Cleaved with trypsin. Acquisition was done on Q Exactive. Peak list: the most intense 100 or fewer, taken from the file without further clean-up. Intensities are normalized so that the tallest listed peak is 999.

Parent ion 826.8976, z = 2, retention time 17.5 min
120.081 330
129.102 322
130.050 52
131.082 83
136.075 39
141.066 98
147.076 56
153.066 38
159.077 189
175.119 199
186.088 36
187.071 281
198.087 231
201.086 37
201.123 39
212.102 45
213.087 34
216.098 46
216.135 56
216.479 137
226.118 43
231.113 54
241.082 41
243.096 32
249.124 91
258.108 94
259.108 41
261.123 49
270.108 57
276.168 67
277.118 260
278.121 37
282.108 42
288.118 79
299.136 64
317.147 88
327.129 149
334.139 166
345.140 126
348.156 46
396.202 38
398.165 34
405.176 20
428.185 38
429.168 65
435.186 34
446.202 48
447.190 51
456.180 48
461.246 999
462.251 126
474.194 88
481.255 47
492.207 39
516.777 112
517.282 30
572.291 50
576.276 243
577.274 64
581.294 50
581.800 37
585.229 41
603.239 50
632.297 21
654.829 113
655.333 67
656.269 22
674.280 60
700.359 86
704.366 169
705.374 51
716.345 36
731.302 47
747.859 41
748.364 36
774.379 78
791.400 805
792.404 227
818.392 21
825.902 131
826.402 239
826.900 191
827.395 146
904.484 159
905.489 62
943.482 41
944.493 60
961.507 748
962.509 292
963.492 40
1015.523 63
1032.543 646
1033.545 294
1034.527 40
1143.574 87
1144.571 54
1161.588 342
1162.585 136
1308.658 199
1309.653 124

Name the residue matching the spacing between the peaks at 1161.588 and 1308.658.
Gap 147.070: phenylalanine (F), residue mass 147.068.

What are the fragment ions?
y4	461.246
y7	791.400
y9	961.507
y10	1032.543
y11	1161.588
imm F	120.081
y10 M+1	1033.545
y9 M+1	962.509
int GE	187.071
int EF	277.118
y5	576.276
b3-18	198.087
y7 M+1	792.404
y12	1308.658
y1	175.119
precursor^2	826.900
b2	159.077
y6	704.366
int GEF	334.139
y8	904.484
b4-18	327.129
precursor^2 M+1	827.395
y11 M+1	1162.585
y4 M+1	462.251
b4	345.140
y12 M+1	1309.653
y12^2	654.829
y10^2	516.777
b2-18	141.066
int EAG	258.108
int EF-28	249.124
a4	317.147
b5-18	474.194
y11-18	1143.574
a2	131.082
int TGE	288.118
y7-17	774.379
y12^2 M+1	655.333
y2	276.168
y5 M+1	577.274
y10-17	1015.523
y8 M+1	905.489
b7-18	674.280
int TGE-18	270.108
int SK	216.135
y11-18 M+1	1144.571
y6 M+1	705.374
y11^2	581.294
y11-18^2	572.291
b6-18	603.239
b8-18	731.302
y9^2	481.255
int FEA	348.156
b3	216.098
int EF-18	259.108
y14^2	747.859
y9-18	943.482
int IS	201.123
b5	492.207
int EA	201.086
int EF M+1	278.121
y11^2 M+1	581.800
int GQ	186.088
y14^2 M+1	748.364
int TGEF	435.186
y10^2 M+1	517.282
int FEAG	405.176

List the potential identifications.
GTGEFEAGISKDGQTR - 99%